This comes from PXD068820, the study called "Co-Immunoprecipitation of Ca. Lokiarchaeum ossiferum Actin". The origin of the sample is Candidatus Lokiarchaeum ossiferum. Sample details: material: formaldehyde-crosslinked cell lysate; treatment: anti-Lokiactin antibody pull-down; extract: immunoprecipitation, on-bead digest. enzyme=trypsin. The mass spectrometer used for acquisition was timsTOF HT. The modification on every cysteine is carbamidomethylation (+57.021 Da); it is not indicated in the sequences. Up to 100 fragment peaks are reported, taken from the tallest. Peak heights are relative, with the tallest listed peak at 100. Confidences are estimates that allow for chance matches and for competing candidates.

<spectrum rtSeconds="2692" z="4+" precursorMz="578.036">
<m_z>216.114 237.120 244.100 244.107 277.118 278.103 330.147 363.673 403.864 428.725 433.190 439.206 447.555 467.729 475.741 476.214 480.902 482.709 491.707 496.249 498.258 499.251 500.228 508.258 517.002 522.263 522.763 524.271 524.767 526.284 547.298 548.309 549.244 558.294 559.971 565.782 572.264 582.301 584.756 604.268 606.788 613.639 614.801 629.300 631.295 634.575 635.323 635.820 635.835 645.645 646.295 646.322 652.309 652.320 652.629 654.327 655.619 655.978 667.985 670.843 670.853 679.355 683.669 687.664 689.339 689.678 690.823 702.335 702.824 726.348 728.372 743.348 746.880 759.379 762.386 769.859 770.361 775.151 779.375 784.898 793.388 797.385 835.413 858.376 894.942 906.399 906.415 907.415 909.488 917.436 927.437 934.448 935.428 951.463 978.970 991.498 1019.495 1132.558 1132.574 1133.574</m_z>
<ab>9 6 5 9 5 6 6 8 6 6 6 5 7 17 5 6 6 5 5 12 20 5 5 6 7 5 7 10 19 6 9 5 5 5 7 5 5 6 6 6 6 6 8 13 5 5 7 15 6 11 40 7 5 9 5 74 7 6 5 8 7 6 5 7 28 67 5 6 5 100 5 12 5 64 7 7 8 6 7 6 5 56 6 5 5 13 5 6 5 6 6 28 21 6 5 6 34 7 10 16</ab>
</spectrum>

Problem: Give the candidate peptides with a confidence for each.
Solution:
#1 GWINYRPDPYIHAPMTYSK [0.99]

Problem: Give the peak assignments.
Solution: 726.348 y6, 654.327 y11^2, 689.678 y17^3 M+1, 797.385 y7, 934.448 y8, 689.339 y17^3, 498.258 y4, 467.729 y8^2, 629.300 y5, 524.271 y9^2, 216.114 a2, 547.298 int. INYR, 244.107 b2, 363.673 y6^2, 779.375 y7-H2O, 582.301 int. PYIHA, 679.355 int. PYIHAP, 917.436 y8-NH3, 613.639 y15^3, 330.147 int. PMT, 702.824 y12-H2O^2

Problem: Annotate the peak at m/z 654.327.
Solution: The peak at m/z 654.327 comes from y11^2, that is, the last 11 residues (PYIHAPMTYSK), charge 2+.

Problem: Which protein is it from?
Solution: FAD-binding PCMH-type domain-containing protein (NEF87_004856, A0ABY6I174), residues 448 to 466.

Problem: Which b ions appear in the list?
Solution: b2.